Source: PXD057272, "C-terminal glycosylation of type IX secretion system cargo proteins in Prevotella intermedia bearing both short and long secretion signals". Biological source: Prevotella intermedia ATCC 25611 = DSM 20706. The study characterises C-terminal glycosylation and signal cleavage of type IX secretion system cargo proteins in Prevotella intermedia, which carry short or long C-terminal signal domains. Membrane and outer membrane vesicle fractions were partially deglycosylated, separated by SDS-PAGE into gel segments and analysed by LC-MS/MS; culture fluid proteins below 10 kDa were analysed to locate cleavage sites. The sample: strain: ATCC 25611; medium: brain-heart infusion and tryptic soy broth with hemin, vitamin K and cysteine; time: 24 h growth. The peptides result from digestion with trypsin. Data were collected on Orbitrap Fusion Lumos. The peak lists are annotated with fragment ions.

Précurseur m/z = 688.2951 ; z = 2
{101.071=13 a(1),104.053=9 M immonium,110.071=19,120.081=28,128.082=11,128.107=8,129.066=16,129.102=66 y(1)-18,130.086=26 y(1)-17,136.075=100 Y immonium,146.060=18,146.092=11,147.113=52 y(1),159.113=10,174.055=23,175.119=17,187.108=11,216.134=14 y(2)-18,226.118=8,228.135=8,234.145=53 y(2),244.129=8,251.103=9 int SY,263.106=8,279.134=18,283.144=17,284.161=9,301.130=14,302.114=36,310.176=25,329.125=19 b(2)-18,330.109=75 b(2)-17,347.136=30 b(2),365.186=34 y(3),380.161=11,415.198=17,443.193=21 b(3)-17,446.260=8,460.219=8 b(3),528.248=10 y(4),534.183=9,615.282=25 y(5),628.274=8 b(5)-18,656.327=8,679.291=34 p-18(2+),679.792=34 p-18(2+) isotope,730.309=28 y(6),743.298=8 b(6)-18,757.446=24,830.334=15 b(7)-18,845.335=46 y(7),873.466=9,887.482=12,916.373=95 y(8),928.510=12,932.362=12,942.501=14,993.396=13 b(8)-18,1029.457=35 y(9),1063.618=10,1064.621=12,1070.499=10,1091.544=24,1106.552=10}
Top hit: QW(diox)IADDSYMSK [90%]
Error: -0.4 ppm
Share of listed intensity explained: 63%
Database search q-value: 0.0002
Observed mass: 1374.576 Da
Order not fixed by the main ion series: Q1-W2